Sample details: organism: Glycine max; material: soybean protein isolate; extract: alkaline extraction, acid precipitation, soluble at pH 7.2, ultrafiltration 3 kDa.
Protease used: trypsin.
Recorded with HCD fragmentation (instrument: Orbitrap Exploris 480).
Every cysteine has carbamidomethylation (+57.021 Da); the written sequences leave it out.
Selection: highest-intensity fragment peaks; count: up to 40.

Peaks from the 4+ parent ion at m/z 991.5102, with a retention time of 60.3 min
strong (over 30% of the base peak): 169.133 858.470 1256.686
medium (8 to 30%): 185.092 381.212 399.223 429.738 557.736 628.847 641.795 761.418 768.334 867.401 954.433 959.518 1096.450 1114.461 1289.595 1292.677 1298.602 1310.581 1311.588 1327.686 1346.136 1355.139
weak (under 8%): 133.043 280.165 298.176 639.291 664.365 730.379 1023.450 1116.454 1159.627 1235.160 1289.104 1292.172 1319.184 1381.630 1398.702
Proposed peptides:
#1 IDLCHEVSCPVANGNFLISHTQTLPSITPPGPYSLK, 90%
Chemical formula: C176H276N46O54S2; Calculated monoisotopic mass: 3961.9706 Da; Precursor mass error: +10.4 ppm; Explained intensity: 73%; Cleavages seen: 13 of 35; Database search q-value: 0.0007; Observed mass: 3962.012 Da; Residues the ladder does not order: I1-H5, P10-V11, N13-L24, S26-I27, G31-K36
Fragment matches:
  858.470 y8
  1256.686 y12
  429.738 y8++
  1114.461 b9
  959.518 y9
  761.418 y7
  867.401 b7
  1096.450 b9-H2O
  185.092 PS internal
  1289.595 b23-NH3++ 13C
  628.847 y12++
  954.433 b8
  768.334 b6
  399.223 TLPS internal
  381.212 y7++
  1311.588 b11 13C
  1310.581 b11
  557.736 b9++
  1381.630 b12
  1159.627 y11
  280.165 LPS-H2O internal
  133.043 immonium C(cam)
  298.176 LPS internal
  1289.104 b23-NH3++
  639.291 b5
  664.365 y6